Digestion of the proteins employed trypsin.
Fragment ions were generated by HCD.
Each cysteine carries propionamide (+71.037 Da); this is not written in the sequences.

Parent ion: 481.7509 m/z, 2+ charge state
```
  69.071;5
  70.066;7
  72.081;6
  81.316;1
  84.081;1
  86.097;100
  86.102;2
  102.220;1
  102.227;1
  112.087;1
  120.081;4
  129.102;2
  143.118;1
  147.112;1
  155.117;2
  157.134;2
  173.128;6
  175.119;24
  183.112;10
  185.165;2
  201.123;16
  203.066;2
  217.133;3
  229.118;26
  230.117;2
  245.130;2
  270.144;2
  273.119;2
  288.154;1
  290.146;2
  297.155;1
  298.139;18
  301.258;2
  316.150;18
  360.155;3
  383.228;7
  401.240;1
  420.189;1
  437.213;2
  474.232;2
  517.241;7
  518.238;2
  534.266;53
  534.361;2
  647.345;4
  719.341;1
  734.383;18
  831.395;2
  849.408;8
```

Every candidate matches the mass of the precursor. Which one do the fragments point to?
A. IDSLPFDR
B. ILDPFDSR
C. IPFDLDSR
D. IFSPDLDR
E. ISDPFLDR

A = IDSLPFDR. A count of matched b and y ions gives 9 for A, 2 for B, 2 for C, 3 for D and 6 for E.

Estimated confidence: secure, 99%
Fragment matches: 175.12 [y1 +R]; 290.15 [y2 +D]; 437.21 [y3 +F]; 534.27 [y4 +P]; 647.35 [y5 +L]; 734.38 [y6 +S]; 849.41 [y7 +D]; 229.12 [b2 +ID]; 316.15 [b3 +S]; 273.12 [y2-NH3]; 420.19 [y3-NH3]; 517.24 [y4-NH3]; 831.40 [y7-H2O]; 298.14 [b3-H2O]; 201.12 [a2]; 288.15 [a3]; 203.07 [DS internal]; 217.13 [PF-CO internal]; 245.13 [PF internal]; 360.16 [PFD internal]; 70.07 [immonium P]; 86.10 [immonium L/I]; 112.09 [immonium R-NH3]; 120.08 [immonium F]